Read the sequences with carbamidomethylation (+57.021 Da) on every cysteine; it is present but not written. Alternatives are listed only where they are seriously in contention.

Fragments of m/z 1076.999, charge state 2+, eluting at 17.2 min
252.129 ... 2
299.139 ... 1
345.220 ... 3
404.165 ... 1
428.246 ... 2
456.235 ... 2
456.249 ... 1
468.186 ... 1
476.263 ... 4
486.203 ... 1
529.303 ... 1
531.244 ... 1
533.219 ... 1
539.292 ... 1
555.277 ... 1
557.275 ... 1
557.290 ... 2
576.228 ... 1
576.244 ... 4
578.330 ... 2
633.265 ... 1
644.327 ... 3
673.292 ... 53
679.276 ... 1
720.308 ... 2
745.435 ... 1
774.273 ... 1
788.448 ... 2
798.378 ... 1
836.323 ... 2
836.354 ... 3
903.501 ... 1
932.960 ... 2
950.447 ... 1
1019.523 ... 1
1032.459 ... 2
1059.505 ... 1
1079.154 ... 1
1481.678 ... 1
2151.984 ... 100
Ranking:
  SPSAITSCSDVVLYPPGCDK 90%
Explained intensity: 33%
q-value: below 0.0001
Protein: 5-oxopent-3-ene-1,2,5-tricarboxylate decarboxylase (Amuc_0064, B2ULC0)
Protein's organism: Akkermansia muciniphila
Stretches of unproven order: S1-I5, C8-L13, P16-K20
Explained peaks: 404.165 [y3-H2O]; 428.246 [a5]; 456.249 [b5]; 539.292 [b6-H2O]; 557.290 [b6]; 576.244 [y5]; 644.327 [b7]; 673.292 [y6]; 836.354 [y7]

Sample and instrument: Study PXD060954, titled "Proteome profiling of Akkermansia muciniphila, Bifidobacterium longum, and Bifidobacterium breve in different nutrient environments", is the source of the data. Derived from Akkermansia muciniphila ATCC BAA-835. Peptides were produced with trypsin as the protease. Mass spectrometer: timsTOF Pro.